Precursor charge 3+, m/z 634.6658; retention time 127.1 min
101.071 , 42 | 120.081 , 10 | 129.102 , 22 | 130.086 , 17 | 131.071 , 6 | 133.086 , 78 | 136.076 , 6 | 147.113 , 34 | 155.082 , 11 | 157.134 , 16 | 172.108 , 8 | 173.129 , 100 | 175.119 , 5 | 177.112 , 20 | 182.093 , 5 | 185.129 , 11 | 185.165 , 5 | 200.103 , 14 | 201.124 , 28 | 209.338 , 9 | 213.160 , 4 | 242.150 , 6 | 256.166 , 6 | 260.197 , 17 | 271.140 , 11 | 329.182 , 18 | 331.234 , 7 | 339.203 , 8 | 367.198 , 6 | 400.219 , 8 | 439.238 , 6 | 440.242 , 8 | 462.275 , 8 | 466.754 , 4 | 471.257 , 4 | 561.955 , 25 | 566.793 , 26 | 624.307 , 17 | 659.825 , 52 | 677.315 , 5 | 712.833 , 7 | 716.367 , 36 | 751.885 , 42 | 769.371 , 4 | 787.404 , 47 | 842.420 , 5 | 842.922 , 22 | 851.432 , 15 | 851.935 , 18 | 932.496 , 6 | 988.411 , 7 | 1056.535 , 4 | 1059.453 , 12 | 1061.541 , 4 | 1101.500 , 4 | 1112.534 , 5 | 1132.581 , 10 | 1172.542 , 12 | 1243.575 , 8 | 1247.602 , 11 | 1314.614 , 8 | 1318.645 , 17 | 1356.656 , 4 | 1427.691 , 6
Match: SLQAAIADAEQRGEMALK (0.99)
Error: +4.2 ppm
Measured neutral mass: 1900.976 Da
Assigned peaks:
101.071 , 42 <Imm-Q> | 120.081 , 10 <?> | 129.102 , 22 <y1-H2O> | 130.086 , 17 <y1-NH3> | 131.071 , 6 <?> | 133.086 , 78 <?> | 136.076 , 6 <?> | 147.113 , 34 <y1> | 155.082 , 11 <?> | 157.134 , 16 <internal AI-CO> | 172.108 , 8 <internal QA-CO> | 173.129 , 100 <a2> | 175.119 , 5 <?> | 177.112 , 20 <?> | 182.093 , 5 <?> | 185.129 , 11 <internal AI> | 185.165 , 5 <?> | 200.103 , 14 <internal QA> | 201.124 , 28 <b2> | 209.338 , 9 <?> | 213.160 , 4 <?> | 242.150 , 6 <internal LQ> | 256.166 , 6 <internal AAI> | 260.197 , 17 <y2> | 271.140 , 11 <internal QAA> | 329.182 , 18 <b3> | 331.234 , 7 <y3> | 339.203 , 8 <?> | 367.198 , 6 <?> | 400.219 , 8 <b4> | 439.238 , 6 <?> | 440.242 , 8 <?> | 462.275 , 8 <y4> | 466.754 , 4 <y8^2+> | 471.257 , 4 <b5> | 561.955 , 25 <?> | 566.793 , 26 <y10^2+> | 624.307 , 17 <y11^2+> | 659.825 , 52 <y12^2+> | 677.315 , 5 <?> | 712.833 , 7 <?> | 716.367 , 36 <y13^2+> | 751.885 , 42 <y14^2+> | 769.371 , 4 <?> | 787.404 , 47 <y15^2+> | 842.420 , 5 <y16-H2O^2+> | 842.922 , 22 <y16-NH3^2+> | 851.432 , 15 <y16^2+> | 851.935 , 18 <y16^2+ isotope> | 932.496 , 6 <y8> | 988.411 , 7 <?> | 1056.535 , 4 <?> | 1059.453 , 12 <?> | 1061.541 , 4 <y9> | 1101.500 , 4 <?> | 1112.534 , 5 <?> | 1132.581 , 10 <y10> | 1172.542 , 12 <?> | 1243.575 , 8 <?> | 1247.602 , 11 <y11> | 1314.614 , 8 <?> | 1318.645 , 17 <y12> | 1356.656 , 4 <?> | 1427.691 , 6 <?>

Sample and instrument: The sample material stems from Homo sapiens. Sample details: material: stimulated saliva; extract: LysC and trypsin digest; method: nano-LC C18 reversed phase, Q Exactive HF, top12 DDA HCD. Method used for fragmentation: HCD.